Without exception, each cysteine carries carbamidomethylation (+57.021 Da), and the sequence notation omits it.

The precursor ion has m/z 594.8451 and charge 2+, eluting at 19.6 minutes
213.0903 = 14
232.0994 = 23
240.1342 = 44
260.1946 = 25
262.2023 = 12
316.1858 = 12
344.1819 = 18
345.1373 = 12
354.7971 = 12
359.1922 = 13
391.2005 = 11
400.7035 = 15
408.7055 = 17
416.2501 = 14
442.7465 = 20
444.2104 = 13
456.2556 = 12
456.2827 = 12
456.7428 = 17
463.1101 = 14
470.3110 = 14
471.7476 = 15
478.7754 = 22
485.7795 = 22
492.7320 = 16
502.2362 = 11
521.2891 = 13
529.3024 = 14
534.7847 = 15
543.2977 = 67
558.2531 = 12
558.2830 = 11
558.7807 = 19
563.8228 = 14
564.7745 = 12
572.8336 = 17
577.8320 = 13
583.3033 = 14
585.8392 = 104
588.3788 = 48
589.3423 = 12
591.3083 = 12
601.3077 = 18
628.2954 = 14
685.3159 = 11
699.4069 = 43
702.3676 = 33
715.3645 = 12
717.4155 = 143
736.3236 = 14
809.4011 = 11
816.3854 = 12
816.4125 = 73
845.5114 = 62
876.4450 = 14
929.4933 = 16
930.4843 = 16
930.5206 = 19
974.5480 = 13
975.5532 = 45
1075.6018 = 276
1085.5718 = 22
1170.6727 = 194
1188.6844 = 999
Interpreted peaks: [(260.1946, "y2"), (316.1858, "a3"), (344.1819, "b3"), (359.1922, "int. TEK"), (408.7055, "b7^2+"), (456.7428, "b8-17^2+"), (478.7754, "y8-18^2+"), (529.3024, "y9-18^2+"), (583.3033, "b5-18"), (585.8392, "p-18^2+"), (588.3788, "y5"), (699.4069, "y6-18"), (702.3676, "b6"), (717.4155, "y6"), (816.4125, "b7"), (845.5114, "y7"), (929.4933, "b8"), (974.5480, "y8"), (1075.6018, "y9"), (1188.6844, "p")]
Suggested sequence: LTEKETNILK
P(correct): 99%
Runners-up: none close
Modifications: none
Elemental formula: C52H93N13O18
Calculated monoisotopic mass: 1187.6762 Da
Precursor mass error: -0.4 ppm
Matched intensity: 68%
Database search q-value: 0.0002
Neutral mass: 1187.676 Da
Stretches of unproven order: L9-K10

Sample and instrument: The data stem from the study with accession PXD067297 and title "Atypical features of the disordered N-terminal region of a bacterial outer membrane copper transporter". The sample analysed here came from Caulobacter vibrioides NA1000. Experimental condition: strain: NA1000; medium: PYE. Peptides were generated by digestion with trypsin. The instrument was timsTOF Pro.